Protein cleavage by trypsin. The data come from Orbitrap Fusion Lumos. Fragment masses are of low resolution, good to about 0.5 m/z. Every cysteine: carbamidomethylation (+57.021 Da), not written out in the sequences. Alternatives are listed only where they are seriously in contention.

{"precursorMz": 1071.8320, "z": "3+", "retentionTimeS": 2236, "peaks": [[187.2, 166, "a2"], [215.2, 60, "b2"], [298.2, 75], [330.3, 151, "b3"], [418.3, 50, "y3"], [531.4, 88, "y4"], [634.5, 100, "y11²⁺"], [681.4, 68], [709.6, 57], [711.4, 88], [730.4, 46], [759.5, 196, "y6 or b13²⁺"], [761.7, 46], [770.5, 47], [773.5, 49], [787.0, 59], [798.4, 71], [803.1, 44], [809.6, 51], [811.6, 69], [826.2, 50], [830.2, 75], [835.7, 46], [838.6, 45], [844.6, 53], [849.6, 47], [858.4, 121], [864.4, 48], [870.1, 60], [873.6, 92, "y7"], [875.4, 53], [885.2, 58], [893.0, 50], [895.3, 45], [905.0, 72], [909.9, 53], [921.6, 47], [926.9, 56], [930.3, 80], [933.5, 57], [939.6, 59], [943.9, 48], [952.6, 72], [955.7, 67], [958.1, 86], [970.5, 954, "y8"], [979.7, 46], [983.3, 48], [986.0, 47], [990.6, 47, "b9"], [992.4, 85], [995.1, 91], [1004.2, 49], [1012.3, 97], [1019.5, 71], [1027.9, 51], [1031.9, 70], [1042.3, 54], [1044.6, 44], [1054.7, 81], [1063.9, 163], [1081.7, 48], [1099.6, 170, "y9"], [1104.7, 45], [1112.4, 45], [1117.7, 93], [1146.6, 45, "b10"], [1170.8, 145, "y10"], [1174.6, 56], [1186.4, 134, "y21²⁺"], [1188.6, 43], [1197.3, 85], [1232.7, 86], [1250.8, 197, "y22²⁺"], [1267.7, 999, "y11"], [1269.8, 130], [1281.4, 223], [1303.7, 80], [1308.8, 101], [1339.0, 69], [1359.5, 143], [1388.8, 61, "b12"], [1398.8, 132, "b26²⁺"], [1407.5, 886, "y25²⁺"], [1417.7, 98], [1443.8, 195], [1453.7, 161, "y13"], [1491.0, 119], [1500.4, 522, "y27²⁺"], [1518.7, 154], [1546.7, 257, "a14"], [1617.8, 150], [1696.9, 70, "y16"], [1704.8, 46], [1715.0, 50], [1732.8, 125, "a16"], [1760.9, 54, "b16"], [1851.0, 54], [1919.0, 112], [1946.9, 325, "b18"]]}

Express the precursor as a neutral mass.
The value is 3212.474 Da, the product of (m/z − 1.00728) and 3.

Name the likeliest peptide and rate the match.
#1 TIDAPTDEFRELEGGEGEPAEPNPMLGWR, probability 99%